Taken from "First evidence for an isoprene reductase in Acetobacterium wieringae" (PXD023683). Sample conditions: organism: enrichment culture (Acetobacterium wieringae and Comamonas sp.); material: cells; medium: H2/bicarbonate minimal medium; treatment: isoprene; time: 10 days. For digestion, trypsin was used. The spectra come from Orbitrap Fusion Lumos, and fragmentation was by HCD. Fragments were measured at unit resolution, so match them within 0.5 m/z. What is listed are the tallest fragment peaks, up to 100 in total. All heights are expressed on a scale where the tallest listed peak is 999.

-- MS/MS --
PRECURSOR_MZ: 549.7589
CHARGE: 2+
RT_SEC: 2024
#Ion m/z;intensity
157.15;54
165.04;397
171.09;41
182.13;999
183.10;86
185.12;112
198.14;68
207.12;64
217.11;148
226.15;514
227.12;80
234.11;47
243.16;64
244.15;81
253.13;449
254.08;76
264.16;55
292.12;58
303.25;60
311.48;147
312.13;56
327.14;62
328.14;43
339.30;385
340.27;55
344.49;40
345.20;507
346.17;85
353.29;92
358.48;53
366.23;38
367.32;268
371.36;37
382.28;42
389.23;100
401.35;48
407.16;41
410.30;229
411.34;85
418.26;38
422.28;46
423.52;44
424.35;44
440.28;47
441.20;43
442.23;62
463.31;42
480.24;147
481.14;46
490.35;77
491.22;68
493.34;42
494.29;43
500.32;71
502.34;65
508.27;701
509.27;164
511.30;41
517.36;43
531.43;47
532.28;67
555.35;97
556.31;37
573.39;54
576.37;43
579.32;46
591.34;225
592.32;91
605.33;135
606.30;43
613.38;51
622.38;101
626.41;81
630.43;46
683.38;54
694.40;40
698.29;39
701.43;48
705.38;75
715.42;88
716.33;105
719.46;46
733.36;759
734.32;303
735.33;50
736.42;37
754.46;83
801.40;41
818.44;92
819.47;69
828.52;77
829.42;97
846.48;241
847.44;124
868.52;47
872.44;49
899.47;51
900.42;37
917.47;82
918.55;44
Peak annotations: 182.13 y1; 217.11 b2; 253.13 y2; 327.14 b3-H2O; 345.20 b3; 366.23 y3; 480.24 a4; 494.29 y4; 508.27 b4; 509.27 b4 iso1; 591.34 y5; 592.32 y5 iso1; 605.33 b5; 606.30 b5 iso1; 715.42 b6-H2O; 716.33 b6-NH3; 733.36 b6; 734.32 b6 iso1; 754.46 y6; 818.44 a7; 828.52 b7-H2O; 829.42 b7-NH3; 846.48 b7; 847.44 b7 iso1; 899.47 b8-H2O; 917.47 b8; 918.55 b8 iso1
Sequence: TDQYPQLAY
Certainty: high, 99%
Next best: none
Elemental formula: C50H71N11O17
Calculated monoisotopic mass: 1097.5029 Da
Mass error: +0.3 ppm
Share of listed intensity explained: 50%
Cleavages seen: 7 of 8
Specificity: one end was not made by the enzyme
Residues whose order the peaks leave open: T1-D2